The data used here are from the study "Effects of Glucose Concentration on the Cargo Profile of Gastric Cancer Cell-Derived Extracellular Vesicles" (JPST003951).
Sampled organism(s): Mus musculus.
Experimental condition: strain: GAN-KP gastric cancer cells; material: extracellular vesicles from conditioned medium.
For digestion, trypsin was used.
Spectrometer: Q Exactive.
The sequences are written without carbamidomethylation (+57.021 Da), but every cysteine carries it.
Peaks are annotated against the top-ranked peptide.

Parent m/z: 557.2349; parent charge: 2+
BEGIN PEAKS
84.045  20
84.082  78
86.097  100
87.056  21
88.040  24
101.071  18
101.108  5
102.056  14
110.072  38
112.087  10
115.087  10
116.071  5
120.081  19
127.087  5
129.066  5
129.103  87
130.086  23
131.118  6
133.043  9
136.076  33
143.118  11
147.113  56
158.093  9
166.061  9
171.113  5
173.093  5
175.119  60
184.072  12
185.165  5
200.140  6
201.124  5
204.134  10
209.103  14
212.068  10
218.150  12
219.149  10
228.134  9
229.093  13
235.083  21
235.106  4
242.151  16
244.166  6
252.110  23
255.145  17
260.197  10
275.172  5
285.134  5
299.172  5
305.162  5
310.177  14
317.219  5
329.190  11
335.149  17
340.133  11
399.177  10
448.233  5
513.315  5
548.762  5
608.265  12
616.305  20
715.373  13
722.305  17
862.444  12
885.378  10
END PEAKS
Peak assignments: imm. L/I 86.10, a1 87.06, imm. R-NH3 112.09, imm. C(cam) 133.04, imm. Y 136.08, y1-NH3 158.09, y1 175.12, b2-NH3 212.07, b2 229.09, y2 335.15, y3 448.23, y4 608.27, y5 722.31, y6 885.38
Top hit: NNYNCICR
Estimated confidence: 99%
Modifications: only the fixed ones
Molecular formula: C43H68N16O15S2
Theoretical neutral mass: 1112.4491 Da
Error: +5.5 ppm
Intensity explained: 30%
Protein: Neurogenic locus notch homolog protein 2 (Notch2, O35516)
Measured neutral mass: 1112.455 Da
Residues whose order the peaks leave open: none